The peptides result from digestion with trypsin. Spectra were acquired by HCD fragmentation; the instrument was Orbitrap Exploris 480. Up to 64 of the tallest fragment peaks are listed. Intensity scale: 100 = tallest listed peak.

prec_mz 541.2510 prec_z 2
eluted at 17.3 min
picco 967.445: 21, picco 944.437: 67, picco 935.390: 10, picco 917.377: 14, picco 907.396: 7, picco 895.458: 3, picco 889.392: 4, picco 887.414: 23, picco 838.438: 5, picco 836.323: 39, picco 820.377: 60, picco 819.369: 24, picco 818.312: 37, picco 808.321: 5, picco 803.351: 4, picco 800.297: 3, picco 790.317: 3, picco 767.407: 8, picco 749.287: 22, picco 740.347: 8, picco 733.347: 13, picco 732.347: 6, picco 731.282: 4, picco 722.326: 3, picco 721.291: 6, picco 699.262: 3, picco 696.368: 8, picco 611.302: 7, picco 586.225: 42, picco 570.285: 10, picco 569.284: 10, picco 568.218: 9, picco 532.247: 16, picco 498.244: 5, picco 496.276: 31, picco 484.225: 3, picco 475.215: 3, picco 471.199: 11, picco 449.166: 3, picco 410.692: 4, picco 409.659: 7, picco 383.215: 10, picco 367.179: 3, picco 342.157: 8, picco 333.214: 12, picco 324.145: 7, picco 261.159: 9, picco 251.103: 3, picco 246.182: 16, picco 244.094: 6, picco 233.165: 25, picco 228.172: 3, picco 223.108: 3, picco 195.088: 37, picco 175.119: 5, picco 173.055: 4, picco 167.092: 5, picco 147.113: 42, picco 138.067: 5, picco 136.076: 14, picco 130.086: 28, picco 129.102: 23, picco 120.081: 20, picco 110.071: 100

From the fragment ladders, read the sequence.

With a charge of 2+, the precursor at m/z 541.2510 amounts to 1080.487 Da as a neutral molecule.

Series: y; read from: C-terminus; start: water plus a proton (19.018):
y1 147.113: +128.095 = K
y2 246.182: +99.069 = V
y3 333.214: +87.032 = S
y4 496.276: +163.062 = Y
y5 611.302: +115.026 = D
y6 740.347: +129.045 = E
y7 887.414: +147.067 = F
y8 944.437: +57.023 = G
What remains between the final y ion and the whole peptide (MH+)? 137.06 = H

b ladder as read from the N-terminus, with a proton (1.007) as the base:
b2 195.088: +194.081 = tentatively G + H, order unknown
b3 342.157: +147.069 = F
b4 471.199: +129.042 = E
b5 586.225: +115.026 = D
b6 749.287: +163.062 = Y
b7 836.323: +87.036 = S
b8 935.390: +99.067 = V
Last b ion to whole peptide (MH+, less water): 128.09 = K

The peptide that matches is HGFEDYSVK, with a calculated mass of 1080.488 Da.

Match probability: 0.99
Fragment matches: 110.071 immonium H | 120.081 immonium F | 129.102 y1-H2O | 130.086 y1-NH3 | 136.076 immonium Y | 147.113 y1 | 167.092 a2 | 195.088 b2 | 223.108 internal-YS-CO | 228.172 y2-H2O | 246.182 y2 | 251.103 internal-YS | 324.145 b3-H2O | 333.214 y3 | 342.157 b3 | 409.659 b7-H2O²⁺ | 449.166 internal-GFED | 471.199 b4 | 496.276 y4 | 532.247 p-H2O²⁺ | 568.218 b5-H2O | 586.225 b5 | 611.302 y5 | 721.291 a6 | 731.282 b6-H2O | 740.347 y6 | 749.287 b6 | 808.321 a7 | 818.312 b7-H2O | 836.323 b7 | 887.414 y7 | 907.396 a8 | 917.377 b8-H2O | 935.390 b8 | 944.437 y8
Likely also present: DGAAASIYGTR, 2+, precursor 541.27. Ions: 173.055 b2 | 175.119 y1 | 244.094 b3 | 696.368 y6 | 767.407 y7 | 838.438 y8